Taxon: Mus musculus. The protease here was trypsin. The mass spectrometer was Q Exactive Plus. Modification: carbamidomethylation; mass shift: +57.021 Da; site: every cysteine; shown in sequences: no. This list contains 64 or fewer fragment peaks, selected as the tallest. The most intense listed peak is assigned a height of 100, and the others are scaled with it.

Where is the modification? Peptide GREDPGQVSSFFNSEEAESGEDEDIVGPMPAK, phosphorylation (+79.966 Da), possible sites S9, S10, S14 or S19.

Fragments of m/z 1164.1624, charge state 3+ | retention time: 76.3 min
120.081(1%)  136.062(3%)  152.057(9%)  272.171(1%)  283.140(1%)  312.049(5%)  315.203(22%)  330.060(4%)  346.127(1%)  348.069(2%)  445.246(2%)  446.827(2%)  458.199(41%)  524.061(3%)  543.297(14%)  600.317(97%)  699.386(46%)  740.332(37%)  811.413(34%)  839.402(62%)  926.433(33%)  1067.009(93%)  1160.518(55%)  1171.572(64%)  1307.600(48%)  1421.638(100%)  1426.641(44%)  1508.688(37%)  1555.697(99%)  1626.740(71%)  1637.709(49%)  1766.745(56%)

Answer: S19 (GREDPGQVSSFFNSEEAES(ph)GEDEDIVGPMPAK). The signal assigned to b14 at 1508.688, b15 at 1637.709 and b16 at 1766.745 is compatible with S19 and not with S14. Judged by b13 at 1421.638, b15 at 1637.709 and b16 at 1766.745, the fit is to S19 and not to S10. ion(s): b13 at 1421.638, b15 at 1637.709 and b16 at 1766.745 | fits: S19 | does not fit: S9.

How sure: 0.98
Peak assignments:
  315.203 y3
  543.297 y5
  600.317 y6
  699.386 y7
  1171.572 y11
  458.199 b4
  740.332 b7
  839.402 b8
  926.433 b9
  1307.600 b12
  1421.638 b13
  1508.688 b14
  1637.709 b15
  1766.745 b16
  1426.641 y14-H3PO4
  1555.697 y15-H3PO4
  1626.740 y16-H3PO4
  283.140 int(PGQ)
  346.127 int(SEE)
  120.081 imm(F)